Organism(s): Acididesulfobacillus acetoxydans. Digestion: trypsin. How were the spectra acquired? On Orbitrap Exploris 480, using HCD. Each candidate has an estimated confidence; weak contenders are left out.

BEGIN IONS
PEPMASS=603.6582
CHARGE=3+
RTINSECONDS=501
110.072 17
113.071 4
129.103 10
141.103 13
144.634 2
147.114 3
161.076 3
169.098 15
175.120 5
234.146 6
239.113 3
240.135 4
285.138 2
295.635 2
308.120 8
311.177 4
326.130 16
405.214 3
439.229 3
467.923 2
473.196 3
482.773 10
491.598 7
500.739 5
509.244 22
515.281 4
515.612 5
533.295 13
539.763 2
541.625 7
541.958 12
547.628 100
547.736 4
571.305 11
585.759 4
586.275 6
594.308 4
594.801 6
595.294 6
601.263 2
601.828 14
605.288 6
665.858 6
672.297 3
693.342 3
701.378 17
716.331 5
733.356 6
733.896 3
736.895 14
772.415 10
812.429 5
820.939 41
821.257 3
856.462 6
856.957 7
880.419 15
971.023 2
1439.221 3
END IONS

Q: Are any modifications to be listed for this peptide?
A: No modification to report.

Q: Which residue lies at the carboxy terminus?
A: That is arginine (R).

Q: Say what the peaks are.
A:
  547.63 y16+++
  820.94 y16++
  110.07 imm(H)
  701.38 y13++
  169.10 b2
  736.90 y14++
  601.83 y11++
  533.30 y10++
  141.10 a2
  571.31 y17+++
  772.42 y15++
  482.77 y9++
  856.96 y17++ iso1
  856.46 y17++
  665.86 y12++
  812.43 y16-NH3++
  175.12 y1
  515.61 y15+++ iso1
  240.14 int. APA
  311.18 int. APAA
  515.28 y15+++

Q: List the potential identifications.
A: PAPAAAQHTPAPAARPER
Est. probability: 0.99